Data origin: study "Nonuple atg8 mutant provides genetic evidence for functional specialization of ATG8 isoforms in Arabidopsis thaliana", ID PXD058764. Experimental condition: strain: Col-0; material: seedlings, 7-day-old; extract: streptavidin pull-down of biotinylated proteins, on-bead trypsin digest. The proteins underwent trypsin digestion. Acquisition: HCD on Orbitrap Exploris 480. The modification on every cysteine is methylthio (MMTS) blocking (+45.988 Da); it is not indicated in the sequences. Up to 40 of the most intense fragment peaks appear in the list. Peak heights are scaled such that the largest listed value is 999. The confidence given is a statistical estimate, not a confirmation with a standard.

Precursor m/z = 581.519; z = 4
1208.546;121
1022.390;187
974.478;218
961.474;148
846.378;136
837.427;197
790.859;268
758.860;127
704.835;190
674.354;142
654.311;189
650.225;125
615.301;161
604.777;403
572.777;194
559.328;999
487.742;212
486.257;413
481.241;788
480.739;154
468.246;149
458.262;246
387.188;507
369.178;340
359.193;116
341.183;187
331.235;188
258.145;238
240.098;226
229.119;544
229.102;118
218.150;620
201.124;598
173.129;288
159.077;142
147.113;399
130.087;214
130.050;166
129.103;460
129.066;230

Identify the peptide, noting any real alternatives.
VETGVEQGDTVSM[+15.9949]HYDPMIAK
Probability: 0.99
Could also be: none close

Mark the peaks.
559.328: y5; 218.150: y2; 201.124: a2; 229.119: b2; 387.188: b4; 129.103: y1-H2O; 486.257: b5; 604.777: y10++; 147.113: y1; 369.178: b4-H2O; 790.859: y14++; 458.262: a5; 258.145: internal-TGV; 974.478: y8; 130.087: y1-NH3; 487.742: y8++; 837.427: y7; 572.777: y10-CH4SO++; 704.835: y12++; 654.311: y11++; 331.235: y3; 615.301: b6; 468.246: b5-H2O; 159.077: internal-TG; 674.354: y6; 846.378: y15-NH3++; 758.860: y14-CH4SO++; 1208.546: y10; 229.102: internal-PM; 359.193: a4

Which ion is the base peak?
m/z 559.328: y5, the last 5 residues (PMIAK), charge 1+.